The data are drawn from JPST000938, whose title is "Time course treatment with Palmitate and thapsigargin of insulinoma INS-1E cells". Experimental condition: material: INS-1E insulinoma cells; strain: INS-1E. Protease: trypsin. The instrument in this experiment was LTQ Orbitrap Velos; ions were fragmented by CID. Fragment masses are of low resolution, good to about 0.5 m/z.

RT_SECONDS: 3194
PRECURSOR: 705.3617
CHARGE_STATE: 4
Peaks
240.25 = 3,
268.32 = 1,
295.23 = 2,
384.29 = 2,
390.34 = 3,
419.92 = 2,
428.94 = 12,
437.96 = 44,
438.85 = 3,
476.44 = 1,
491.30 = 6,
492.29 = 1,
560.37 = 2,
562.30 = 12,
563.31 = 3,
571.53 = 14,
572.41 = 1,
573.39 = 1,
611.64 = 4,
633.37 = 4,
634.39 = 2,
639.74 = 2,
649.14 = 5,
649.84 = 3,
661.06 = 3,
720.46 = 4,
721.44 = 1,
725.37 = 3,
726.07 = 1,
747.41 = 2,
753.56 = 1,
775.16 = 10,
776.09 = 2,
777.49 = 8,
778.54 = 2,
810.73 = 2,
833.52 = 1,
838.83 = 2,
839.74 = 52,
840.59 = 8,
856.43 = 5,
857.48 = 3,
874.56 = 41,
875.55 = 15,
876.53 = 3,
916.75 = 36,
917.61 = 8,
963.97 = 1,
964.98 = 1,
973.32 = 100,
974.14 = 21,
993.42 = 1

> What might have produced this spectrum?
- (itraq8)-EVPGADRYQEVEPGIPGSAATSQR - 0.99

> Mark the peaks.
390.34 y3; 437.96 y9^2; 491.30 y4; 492.29 y4 13C; 562.30 y5; 563.31 y5 13C; 571.53 y12^2; 633.37 y6; 661.06 b9^2; 720.46 y7; 721.44 y7 13C; 775.16 b11^2; 777.49 y8; 778.54 y8 13C; 839.74 b12^2; 874.56 y9; 875.55 y9 13C; 916.75 b14^2; 973.32 b15^2

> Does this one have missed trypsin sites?
Yes, 1; the enzyme did not cut after R7.